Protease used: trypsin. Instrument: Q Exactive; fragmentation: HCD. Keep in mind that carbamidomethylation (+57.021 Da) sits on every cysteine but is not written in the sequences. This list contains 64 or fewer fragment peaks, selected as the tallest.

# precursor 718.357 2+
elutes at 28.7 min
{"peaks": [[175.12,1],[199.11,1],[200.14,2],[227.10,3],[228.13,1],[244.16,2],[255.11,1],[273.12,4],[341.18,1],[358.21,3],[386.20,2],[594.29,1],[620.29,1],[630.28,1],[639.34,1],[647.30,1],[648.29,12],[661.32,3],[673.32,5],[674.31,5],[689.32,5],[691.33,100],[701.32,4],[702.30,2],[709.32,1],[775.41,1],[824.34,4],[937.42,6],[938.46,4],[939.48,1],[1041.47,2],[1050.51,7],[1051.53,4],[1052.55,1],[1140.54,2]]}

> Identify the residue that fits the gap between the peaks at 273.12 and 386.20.
The difference is 113.08, which corresponds to leucine or isoleucine (L/I), residue mass 113.08.

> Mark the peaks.
594.29: y5
709.32: y6 +D
824.34: y7 +D
937.42: y8 +I
1050.51: y9 +L
273.12: b3 +ASN
386.20: b4 +I
200.14: y2-H2O
255.11: b3-H2O
938.46: b9-H2O
358.21: a4

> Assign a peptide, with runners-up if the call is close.
* ASNILIDDNFDAK - 99%